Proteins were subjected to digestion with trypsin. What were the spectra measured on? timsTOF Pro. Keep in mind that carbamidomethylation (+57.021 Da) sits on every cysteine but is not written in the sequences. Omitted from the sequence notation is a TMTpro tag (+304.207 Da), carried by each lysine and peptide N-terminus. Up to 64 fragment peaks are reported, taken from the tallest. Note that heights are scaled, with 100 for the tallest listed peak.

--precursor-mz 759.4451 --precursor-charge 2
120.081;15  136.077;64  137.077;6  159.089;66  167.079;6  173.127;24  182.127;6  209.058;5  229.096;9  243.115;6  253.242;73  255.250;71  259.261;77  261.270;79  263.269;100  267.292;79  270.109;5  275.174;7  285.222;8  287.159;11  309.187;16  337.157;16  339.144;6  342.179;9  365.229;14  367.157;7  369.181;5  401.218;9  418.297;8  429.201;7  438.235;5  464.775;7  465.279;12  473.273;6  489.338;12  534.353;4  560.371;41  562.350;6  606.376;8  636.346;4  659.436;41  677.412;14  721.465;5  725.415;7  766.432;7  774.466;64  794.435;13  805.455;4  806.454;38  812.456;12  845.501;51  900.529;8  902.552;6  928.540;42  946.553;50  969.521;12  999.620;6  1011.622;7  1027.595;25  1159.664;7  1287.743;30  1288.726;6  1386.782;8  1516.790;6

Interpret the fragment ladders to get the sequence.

From precursor m/z 759.4451 and charge 2+, the neutral mass comes to 1516.876 Da.

In the b series, reading runs from the N-terminus and begins at a proton (1.007):
b1 418.297: +417.290 = L/I with the terminal +304.21
b2 489.338: +71.041 = A
b3 560.371: +71.033 = A
b4 659.436: +99.065 = V
b5 774.466: +115.030 = D
b6 845.501: +71.035 = A
b7 946.553: +101.052 = T
b9 1159.664: +213.111 = a gap that could be G + R, or N + V
b11 1386.782: +227.118 = a gap that could be L/I + N, or Q + V
Mass difference, last b ion to MH+ minus H2O: 113.09 = L/I

Together the steps give LAAVDAT[gap 213.111][gap 227.118]L, with each open stretch written as its mass. I and L are not distinguished.

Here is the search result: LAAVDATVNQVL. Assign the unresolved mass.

213.111: VN, 213.111 by calculation
227.118: QV, 227.127 by calculation
Calculated mass 1516.879 Da; observed 1516.876 Da.

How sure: 0.99
Identified fragments:
ion	m/z
internal VNQ	342.18
b1	418.30
y4	473.27
b2	489.34
b3	560.37
b4	659.44
b5	774.47
b6	845.50
b7-18	928.54
b7	946.55
b8-18	1027.60
b9	1159.66
b11	1386.78